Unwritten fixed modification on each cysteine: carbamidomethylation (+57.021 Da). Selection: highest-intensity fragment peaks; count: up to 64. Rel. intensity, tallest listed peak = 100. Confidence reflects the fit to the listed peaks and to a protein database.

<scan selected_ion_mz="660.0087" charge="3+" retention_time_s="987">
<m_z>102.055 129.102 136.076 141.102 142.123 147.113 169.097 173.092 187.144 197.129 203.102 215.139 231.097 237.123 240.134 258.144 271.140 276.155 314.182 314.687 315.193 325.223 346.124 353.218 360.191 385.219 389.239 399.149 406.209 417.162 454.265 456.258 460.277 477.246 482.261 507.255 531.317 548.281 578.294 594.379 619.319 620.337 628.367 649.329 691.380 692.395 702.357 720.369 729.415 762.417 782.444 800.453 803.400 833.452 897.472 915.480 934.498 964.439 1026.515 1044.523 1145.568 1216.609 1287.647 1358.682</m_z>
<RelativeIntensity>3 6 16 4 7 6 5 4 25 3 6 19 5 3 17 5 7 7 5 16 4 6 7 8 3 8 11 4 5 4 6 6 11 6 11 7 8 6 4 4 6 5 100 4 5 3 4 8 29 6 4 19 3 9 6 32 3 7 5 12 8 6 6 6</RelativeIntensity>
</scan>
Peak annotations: 147.113 (y1) | 276.155 (y2) | 389.239 (y3) | 460.277 (y4) | 531.317 (y5) | 628.367 (y6) | 314.687 (y6^2) | 729.415 (y7) | 800.453 (y8) | 915.480 (y9) | 1044.523 (y10) | 1145.568 (y11) | 1216.609 (y12) | 1287.647 (y13) | 1358.682 (y14) | 215.139 (b2) | 620.337 (b4) | 691.380 (b5) | 762.417 (b6) | 833.452 (b7) | 934.498 (b8) | 129.102 (y1-H2O) | 258.144 (y2-H2O) | 782.444 (y8-H2O) | 897.472 (y9-H2O) | 1026.515 (y10-H2O) | 197.129 (b2-H2O) | 360.191 (b3-H2O) | 187.144 (a2) | 141.102 (internal PA-CO) | 169.097 (internal PA) | 173.092 (internal AT) | 203.102 (internal TE-CO) | 231.097 (internal TE) | 240.134 (internal PAA) | 314.182 (internal K[GG]A) | 346.124 (internal TED) | 353.218 (internal PAAL) | 385.219 (internal K[GG]AA) | 406.209 (internal YK[GG]) | 417.162 (internal ATED) | 456.258 (internal K[GG]AAA) | 477.246 (internal YK[GG]A) | 482.261 (internal PAALE) | 507.255 (internal TYK[GG]) | 548.281 (internal YK[GG]AA) | 578.294 (internal TYK[GG]A) | 102.055 (Imm-E) | 136.076 (Imm-Y)
Top candidate: ITYK[GG]AAATEDATPAALEK - 99%
Modifications: a diglycine remnant of ubiquitin on K4
Formula: C86H140N22O31
Mass error: -0.6 ppm
Backbone bonds with an ion: 15 of 17
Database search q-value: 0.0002
Species: Mus musculus
Neutral mass: 1977.004 Da
Order not fixed by the main ion series: I1-T2, Y3-K4

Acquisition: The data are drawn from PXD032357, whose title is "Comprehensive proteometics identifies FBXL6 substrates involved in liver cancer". The sample was obtained from Mus musculus. Conditions of this sample: material: liver tissue; health: hepatocellular carcinoma. Digestion protease: trypsin. Precursors were fragmented using HCD; instrument: Orbitrap Fusion.